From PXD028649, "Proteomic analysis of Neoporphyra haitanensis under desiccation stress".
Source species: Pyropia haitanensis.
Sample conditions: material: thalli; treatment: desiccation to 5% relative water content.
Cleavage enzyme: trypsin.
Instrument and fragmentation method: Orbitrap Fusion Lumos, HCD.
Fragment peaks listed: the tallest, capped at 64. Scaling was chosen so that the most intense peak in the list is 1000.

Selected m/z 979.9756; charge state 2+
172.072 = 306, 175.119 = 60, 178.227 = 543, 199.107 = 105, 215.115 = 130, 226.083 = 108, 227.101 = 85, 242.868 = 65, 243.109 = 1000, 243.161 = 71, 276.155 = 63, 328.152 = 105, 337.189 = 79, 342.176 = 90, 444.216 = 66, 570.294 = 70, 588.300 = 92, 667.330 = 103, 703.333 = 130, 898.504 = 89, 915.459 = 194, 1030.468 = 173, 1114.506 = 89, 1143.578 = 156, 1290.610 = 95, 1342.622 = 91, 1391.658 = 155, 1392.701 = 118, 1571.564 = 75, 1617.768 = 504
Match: NGAVPETFLDTFYLDEK (confident)
Modifications: none
Calculated mass: 1957.9309 Da
Mass error: +2.9 ppm
Explained intensity: 72%
Cleavages seen: 10 of 16
Observed mass: 1957.937 Da
Residues the ladder does not order: N1-G2, P5-E6, T11-F12, Y13-D15, E16-K17
Ions assigned:
- 276.16: y2
- 667.33: y5
- 915.46: y7
- 1030.47: y8
- 1143.58: y9
- 1290.61: y10
- 1391.66: y11
- 1617.77: y13
- 172.07: b2
- 243.11: b3
- 342.18: b4
- 226.08: b3-NH3
- 215.12: a3
- 199.11: internal PE-CO
- 227.10: internal PE
- 328.15: internal PET
- 588.30: internal PETFL
- 703.33: internal PETFLD